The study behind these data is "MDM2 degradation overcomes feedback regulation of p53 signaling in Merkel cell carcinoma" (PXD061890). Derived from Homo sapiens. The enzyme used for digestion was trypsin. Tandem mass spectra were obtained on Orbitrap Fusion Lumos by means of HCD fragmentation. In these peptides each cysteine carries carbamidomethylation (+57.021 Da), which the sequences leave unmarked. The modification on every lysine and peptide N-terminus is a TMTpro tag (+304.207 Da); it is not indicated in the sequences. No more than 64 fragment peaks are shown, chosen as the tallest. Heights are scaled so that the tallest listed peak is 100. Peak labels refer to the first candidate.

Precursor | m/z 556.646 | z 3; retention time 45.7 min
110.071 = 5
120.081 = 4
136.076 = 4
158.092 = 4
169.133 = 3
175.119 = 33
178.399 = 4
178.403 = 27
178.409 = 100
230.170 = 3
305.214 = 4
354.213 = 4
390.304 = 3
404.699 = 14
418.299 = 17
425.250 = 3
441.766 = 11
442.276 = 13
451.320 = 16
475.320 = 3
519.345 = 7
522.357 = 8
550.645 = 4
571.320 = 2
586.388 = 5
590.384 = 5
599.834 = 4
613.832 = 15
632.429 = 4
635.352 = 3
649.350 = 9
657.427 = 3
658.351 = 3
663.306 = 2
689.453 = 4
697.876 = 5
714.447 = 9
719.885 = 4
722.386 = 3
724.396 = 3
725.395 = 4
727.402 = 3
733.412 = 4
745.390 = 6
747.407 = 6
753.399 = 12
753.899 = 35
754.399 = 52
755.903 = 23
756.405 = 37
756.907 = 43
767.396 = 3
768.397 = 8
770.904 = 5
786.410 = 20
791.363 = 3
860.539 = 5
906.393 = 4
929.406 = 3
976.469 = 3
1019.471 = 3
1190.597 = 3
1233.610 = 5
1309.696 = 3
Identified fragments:
  175.12 y1 +R
  442.28 y4 +APV
  571.32 y5 +E
  658.35 y6 +S
  786.41 y7 +Q
  418.30 b1 +L
  519.35 b2 +T
  632.43 b3 +I
  158.09 y1-17
  354.21 y3-17
  425.25 y4-17
  768.40 y7-18
  906.39 y8-17
  1019.47 y9-17
  1233.61 y11-17
  390.30 a1
  550.65 parent-18^3
  305.21 intact tag
Candidates:
1. LTILDQSEAPVR, carrying a sodium ion in place of a proton (+21.982 Da) at an undetermined site, probability 90%
From protein: TNF receptor-associated factor 6 (TRAF6, Q9Y4K3)
Protein positions: 432-443
Species: Homo sapiens